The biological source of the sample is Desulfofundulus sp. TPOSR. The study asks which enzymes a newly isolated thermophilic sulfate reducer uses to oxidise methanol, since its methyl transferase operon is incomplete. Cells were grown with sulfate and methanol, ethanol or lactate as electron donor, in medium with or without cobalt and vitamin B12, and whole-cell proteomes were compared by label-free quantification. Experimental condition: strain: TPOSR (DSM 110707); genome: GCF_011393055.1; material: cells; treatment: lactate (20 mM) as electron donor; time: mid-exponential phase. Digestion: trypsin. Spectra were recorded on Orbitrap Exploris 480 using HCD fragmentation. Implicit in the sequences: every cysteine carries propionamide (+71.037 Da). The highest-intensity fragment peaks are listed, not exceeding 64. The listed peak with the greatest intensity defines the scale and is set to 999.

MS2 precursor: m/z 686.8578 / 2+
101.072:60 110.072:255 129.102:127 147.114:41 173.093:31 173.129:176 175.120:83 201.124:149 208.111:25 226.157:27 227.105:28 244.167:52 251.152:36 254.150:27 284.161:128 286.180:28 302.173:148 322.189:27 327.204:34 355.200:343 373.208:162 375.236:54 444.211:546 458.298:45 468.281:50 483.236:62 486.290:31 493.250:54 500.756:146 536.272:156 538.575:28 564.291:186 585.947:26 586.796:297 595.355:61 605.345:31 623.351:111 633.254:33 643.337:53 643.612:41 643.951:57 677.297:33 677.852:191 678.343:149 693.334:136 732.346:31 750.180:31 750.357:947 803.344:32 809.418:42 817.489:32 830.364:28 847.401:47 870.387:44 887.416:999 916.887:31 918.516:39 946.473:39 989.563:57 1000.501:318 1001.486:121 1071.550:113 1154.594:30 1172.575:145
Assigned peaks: [(110.07, "H immonium"), (173.09, "int(TA)"), (173.13, "a(2)"), (175.12, "y(1)"), (201.12, "b(2)"), (251.15, "int(LH)"), (284.16, "b(3)-H2O"), (286.18, "int(LTA)"), (302.17, "b(3)"), (322.19, "y(2)"), (355.20, "b(4)-H2O"), (373.21, "b(4)"), (444.21, "y(8) 2+"), (458.30, "a(5)"), (468.28, "b(5)-H2O"), (486.29, "b(5)"), (493.25, "y(4)"), (500.76, "y(9) 2+"), (536.27, "y(10) 2+"), (564.29, "y(5)"), (586.80, "y(11) 2+"), (595.36, "a(6)"), (605.35, "b(6)-H2O"), (623.35, "b(6)"), (643.34, "y(12) 2+"), (677.85, "p-H2O 2+"), (678.34, "p-NH3 2+"), (693.33, "y(6)"), (732.35, "y(7)-H2O"), (750.36, "y(7)"), (809.42, "b(8)"), (870.39, "y(8)-NH3"), (887.42, "y(8)"), (1000.50, "y(9)"), (1071.55, "y(10)"), (1172.58, "y(11)")]
ID: SLTALHGEAGNFR, secure
Mass error: +8.4 ppm | Cleavages seen: 11 of 12 | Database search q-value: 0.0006 | Source protein: NADPH-dependent glutamate synthase beta chain (SAMN02745219_00786, A0A1M6CWT1) | Peptide ends: one end was not made by the enzyme | Order taken from the database: G10-N11